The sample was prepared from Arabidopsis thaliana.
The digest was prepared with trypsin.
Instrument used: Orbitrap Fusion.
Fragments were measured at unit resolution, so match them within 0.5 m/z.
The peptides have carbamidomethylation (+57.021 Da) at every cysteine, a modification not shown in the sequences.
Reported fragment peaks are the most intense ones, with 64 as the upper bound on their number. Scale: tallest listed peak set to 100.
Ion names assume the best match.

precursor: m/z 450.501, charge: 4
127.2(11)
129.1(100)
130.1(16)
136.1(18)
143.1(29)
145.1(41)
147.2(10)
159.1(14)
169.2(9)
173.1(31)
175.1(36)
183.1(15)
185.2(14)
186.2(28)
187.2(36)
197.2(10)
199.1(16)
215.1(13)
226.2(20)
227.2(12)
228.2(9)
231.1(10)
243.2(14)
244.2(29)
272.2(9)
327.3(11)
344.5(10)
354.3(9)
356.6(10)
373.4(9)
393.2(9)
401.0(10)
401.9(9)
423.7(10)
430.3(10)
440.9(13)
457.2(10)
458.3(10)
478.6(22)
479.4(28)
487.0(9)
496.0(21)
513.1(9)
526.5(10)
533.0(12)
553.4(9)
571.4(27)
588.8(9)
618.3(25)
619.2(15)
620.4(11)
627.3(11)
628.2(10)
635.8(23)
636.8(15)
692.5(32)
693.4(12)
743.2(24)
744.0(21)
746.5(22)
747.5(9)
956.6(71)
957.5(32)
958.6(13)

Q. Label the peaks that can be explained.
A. y1 +R at 175.1, y4 +EQW at 618.3, y5 +K at 746.5, y6++ +L at 430.3, y7 +P at 956.6, y9++ +GK at 571.4, y10++ +E at 635.8, y11++ +L at 692.5, y12++ +T at 743.2, b2 +AA at 143.1, b3 +T at 244.2, b3-H2O at 226.2, immonium W at 159.1, y5 iso1 at 747.5, y7 iso1 at 957.5

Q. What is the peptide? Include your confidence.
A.
1) AATATLEGKPLKEQWR 0.99

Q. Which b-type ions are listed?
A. b2 and b3.

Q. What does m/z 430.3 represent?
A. Peak m/z 430.3 -> y6++: the last 6 residues (LKEQWR), charge 2+.